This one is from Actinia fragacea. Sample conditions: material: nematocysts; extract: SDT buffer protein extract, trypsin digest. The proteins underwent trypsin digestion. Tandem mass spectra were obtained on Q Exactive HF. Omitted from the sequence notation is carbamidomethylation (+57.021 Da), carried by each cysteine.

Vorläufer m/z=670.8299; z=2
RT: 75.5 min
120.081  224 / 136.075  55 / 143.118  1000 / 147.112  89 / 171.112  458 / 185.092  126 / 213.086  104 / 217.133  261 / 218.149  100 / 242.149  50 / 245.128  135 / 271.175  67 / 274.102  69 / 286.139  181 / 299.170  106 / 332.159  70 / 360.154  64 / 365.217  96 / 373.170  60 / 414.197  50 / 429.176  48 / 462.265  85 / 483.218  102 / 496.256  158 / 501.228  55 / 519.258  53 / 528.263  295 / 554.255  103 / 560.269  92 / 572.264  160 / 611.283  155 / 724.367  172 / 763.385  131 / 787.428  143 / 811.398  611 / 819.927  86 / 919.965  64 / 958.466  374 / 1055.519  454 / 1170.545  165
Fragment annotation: 147.11 [y(1)]; 218.15 [y(2)]; 365.22 [y(3)]; 496.26 [y(4)]; 611.28 [y(5)]; 724.37 [y(6)]; 811.40 [y(7)]; 958.47 [y(8)]; 1055.52 [y(9)]; 528.26 [y(9)²⁺]; 1170.55 [y(10)]; 171.11 [b(2)]; 286.14 [b(3)]; 519.26 [y(9)-H2O²⁺]; 143.12 [a(2)]; 185.09 [int DP-CO]; 213.09 [int DP]; 217.13 [int PF-CO]; 245.13 [int PF]; 332.16 [int PFS]; 360.15 [int DPF]; 560.27 [int PFSLD]; 120.08 [imm. F]
Leading candidate: GIDPFSLDMFAK
Confidence: 99%
Other possibilities: n/a
Monoisotopic mass: 1339.6482 Da; Precursor error: -2.2 ppm; Matched intensity: 79%; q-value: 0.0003; Source protein: T-complex protein 1 subunit zeta-like (LOC116290380, A0A6P8HKX7)